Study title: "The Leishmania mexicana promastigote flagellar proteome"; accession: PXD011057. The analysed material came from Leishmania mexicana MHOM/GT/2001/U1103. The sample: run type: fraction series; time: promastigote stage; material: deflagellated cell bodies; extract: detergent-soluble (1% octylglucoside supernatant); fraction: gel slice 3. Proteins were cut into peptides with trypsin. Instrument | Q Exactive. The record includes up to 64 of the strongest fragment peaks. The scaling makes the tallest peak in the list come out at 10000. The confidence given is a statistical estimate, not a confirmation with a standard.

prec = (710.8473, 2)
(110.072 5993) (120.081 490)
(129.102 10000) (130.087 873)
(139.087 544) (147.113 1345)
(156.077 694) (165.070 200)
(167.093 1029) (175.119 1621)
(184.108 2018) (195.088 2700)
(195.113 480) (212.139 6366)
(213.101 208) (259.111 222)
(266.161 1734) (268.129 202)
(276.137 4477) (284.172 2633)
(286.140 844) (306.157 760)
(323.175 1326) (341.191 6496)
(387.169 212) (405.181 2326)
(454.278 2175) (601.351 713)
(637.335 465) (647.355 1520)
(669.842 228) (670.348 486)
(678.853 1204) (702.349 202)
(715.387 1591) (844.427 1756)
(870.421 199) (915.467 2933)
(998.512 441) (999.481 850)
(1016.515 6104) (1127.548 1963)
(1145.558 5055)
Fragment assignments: y1 +K (147.113) | y2 +H (284.172) | y3 +G (341.191) | y4 +L (454.278) | y5 +F (601.351) | y6 +N (715.387) | y7 +E (844.427) | y8 +A (915.467) | y9 +T (1016.515) | y10 +E (1145.558) | y11^2 +K (637.335) | b2 +M[Oxidation]K (276.137) | b3 +E (405.181) | y1-H2O (129.102) | y1-NH3 (130.087) | y2-H2O (266.161) | y9-H2O (998.512) | y9-NH3 (999.481) | y10-H2O (1127.548) | b2-CH4SO (212.139) | b2-NH3 (259.111) | b3-H2O (387.169) | precursor-CH4SO^2 (678.853) | internal GH-CO (167.093) | internal GH (195.088) | imm H (110.072) | imm F (120.081)
Top candidate: M[Oxidation]KETAENFLGHK, probability 99%
Modified residues: oxidation on M1; Formula: C61H97N17O20S; Calculated monoisotopic mass: 1419.6816 Da; Precursor error: -1.1 ppm; Intensity explained: 86%; Cleavages seen: 11 of 11; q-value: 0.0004; Order not fixed by the main ion series: none